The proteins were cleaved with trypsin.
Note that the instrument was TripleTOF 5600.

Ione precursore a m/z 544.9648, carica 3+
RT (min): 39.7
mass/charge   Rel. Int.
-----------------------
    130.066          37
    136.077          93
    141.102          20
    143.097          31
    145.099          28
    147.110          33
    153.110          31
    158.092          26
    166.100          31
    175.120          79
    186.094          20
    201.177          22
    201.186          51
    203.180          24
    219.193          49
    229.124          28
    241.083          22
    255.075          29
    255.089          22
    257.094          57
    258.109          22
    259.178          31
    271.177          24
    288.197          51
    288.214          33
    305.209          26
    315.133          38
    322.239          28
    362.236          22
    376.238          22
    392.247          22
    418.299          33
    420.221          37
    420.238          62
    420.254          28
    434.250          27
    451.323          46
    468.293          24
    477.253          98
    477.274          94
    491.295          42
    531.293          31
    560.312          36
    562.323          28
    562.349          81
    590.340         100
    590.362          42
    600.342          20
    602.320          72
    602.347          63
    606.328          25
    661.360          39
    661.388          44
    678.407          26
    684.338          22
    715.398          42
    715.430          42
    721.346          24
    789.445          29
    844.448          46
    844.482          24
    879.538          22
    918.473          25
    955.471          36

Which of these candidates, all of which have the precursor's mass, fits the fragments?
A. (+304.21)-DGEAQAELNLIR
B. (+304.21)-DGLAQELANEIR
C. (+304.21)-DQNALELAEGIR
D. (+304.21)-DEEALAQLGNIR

Best fit: B
Matched ions (b and y): 4 for A, 12 for B, 3 for C and 3 for D.

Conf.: 99%
Assigned peaks:
mz,ion
158.09,y1-NH3
175.12,y1
271.18,y2-NH3
288.20,y2
305.21,tag ion
392.25,a1
420.24,b1
477.25,b2
531.29,y4
562.35,a3
590.34,b3
602.32,y5
661.39,b4
715.40,y6
789.45,b5
844.45,y7
918.47,b6
955.47,y8-NH3